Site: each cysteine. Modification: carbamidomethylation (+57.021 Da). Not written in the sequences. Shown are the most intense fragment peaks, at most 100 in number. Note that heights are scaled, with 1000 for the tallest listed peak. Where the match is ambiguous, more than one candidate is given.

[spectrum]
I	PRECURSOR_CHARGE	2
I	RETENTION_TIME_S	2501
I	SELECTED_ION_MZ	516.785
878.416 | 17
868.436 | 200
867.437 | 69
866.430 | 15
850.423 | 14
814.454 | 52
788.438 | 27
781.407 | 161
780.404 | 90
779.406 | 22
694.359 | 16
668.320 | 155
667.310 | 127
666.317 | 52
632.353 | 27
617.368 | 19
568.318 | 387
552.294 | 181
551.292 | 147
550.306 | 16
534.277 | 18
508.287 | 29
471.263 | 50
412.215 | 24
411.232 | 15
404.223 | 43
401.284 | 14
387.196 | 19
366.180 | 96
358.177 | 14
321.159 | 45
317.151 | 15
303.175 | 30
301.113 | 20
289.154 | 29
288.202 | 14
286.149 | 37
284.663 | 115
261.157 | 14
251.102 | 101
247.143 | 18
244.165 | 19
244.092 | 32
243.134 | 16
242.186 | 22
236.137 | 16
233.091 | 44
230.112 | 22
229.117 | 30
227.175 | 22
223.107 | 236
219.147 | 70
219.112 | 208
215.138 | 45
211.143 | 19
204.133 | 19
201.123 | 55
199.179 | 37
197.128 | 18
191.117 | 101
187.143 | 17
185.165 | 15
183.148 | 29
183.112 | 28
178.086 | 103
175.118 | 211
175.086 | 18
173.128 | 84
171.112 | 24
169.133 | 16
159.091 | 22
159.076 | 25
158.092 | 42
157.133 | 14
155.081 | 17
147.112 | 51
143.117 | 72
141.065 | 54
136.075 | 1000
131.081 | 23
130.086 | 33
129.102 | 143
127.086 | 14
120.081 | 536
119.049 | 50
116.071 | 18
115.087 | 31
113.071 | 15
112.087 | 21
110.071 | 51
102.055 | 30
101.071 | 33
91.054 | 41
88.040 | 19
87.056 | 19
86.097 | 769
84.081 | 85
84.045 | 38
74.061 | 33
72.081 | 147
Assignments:
175.118 y1
303.175 y2
471.263 y4
236.137 y4^2
568.318 y5
284.663 y5^2
814.454 y7
219.112 b2
366.180 b3
158.092 y1-NH3
286.149 y2-NH3
551.292 y5-NH3
191.117 a2
72.081 imm(V)
84.045 imm(Q-NH3)
101.071 imm(Q)
112.087 imm(R-NH3)
120.081 imm(F)
Rank 1: FAFVPPAQR
Assignment confidence: 99%
PTMs: none
Calculated monoisotopic mass: 1031.5553 Da
Matched intensity: 30%
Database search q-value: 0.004
Protein: Mpv17-like protein 2 (PTTT1_LOCUS23503, A0A8J9X502)
Position in protein: 146-154
Neutral mass: 1031.555 Da
Termini: one end was not made by the enzyme
Order not shown by the fragments: F1-A2, P6-A7

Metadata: Species: Phaeodactylum tricornutum. Sample conditions: material: cells. Proteins were cut into peptides with trypsin. Measured on Q Exactive Plus.